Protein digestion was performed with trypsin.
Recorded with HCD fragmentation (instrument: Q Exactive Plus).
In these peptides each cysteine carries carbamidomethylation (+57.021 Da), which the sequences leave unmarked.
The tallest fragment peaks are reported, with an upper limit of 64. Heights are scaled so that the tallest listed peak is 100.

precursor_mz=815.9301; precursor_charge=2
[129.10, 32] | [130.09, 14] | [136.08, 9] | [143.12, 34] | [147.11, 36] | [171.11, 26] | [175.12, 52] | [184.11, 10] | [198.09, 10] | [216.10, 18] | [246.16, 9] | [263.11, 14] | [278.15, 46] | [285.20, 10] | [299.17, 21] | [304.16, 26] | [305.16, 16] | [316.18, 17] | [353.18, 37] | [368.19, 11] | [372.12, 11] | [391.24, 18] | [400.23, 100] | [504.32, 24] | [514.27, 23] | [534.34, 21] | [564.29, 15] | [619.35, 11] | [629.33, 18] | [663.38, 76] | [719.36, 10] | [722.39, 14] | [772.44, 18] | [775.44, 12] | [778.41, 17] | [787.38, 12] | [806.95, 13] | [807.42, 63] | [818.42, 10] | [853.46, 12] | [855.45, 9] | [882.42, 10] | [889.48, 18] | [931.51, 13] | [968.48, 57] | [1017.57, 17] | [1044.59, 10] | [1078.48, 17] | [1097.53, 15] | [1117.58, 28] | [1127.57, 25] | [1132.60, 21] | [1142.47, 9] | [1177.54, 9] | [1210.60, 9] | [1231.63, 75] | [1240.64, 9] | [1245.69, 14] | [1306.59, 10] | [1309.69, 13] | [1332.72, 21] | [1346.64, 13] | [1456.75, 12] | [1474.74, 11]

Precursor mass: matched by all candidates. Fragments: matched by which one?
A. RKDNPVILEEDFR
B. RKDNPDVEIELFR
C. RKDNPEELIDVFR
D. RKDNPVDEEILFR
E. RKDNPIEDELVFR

Chosen: E (RKDNPIEDELVFR). b and y ions matched in the spectrum: 10 for A, 10 for B, 11 for C, 10 for D and 17 for E.

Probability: 99%
Fragment ions: 400.23: b3, 663.38: y5, 1231.63: y10, 807.42: precursor-NH3^2, 968.48: b8, 175.12: y1, 1117.58: y9, 514.27: b4, 534.34: y4, 778.41: y6, 305.16: y2-NH3, 1097.53: b9, 1346.64: y11, 1309.69: b11, 853.46: b7, 1456.75: b12, 1474.74: y12, 285.20: b2, 1210.60: b10